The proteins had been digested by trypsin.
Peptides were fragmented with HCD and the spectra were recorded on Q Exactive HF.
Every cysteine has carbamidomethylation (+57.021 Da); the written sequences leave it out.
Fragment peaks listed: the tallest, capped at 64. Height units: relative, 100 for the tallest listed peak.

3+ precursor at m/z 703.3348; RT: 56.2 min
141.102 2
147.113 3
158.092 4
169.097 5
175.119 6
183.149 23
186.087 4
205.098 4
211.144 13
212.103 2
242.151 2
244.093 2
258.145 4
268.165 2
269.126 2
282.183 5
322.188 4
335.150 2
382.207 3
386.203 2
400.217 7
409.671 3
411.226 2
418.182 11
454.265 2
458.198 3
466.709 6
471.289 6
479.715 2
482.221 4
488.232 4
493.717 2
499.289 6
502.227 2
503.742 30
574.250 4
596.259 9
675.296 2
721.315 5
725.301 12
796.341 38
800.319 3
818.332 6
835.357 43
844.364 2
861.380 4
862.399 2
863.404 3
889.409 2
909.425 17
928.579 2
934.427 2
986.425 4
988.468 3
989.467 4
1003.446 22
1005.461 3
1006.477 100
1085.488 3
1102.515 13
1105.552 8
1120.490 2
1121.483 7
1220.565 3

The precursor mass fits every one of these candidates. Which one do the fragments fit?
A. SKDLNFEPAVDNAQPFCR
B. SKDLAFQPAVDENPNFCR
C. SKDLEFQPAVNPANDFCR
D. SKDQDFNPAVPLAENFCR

Option: D; peptide: SKDQDFNPAVPLAENFCR. The b and y ions that match come to 4 for A, 6 for B, 4 for C and 18 for D.

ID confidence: almost certain, 99%
Fragment annotation:
- internal PA-CO, 141.102
- y1-NH3, 158.092
- internal PA, 169.097
- y1, 175.119
- internal PL-CO, 183.149
- internal PL, 211.144
- internal NP, 212.103
- internal DQ, 244.093
- internal PAV, 268.165
- internal PLA, 282.183
- y2, 335.150
- internal NPAV, 382.207
- b7-NH3^2, 409.671
- internal PLAE, 411.226
- b7^2, 418.182
- b8-NH3^2, 458.198
- b8^2, 466.709
- y3, 482.221
- b9-NH3^2, 493.717
- b9^2, 502.227
- y8^2, 503.742
- b5, 574.250
- y4, 596.259
- b6, 721.315
- y5, 725.301
- y6, 796.341
- b7-NH3, 818.332
- b7, 835.357
- y7, 909.425
- b9-NH3, 986.425
- y8-H2O, 988.468
- b9, 1003.446
- y8, 1006.477
- b10-NH3, 1085.488
- b10, 1102.515
- y9, 1105.552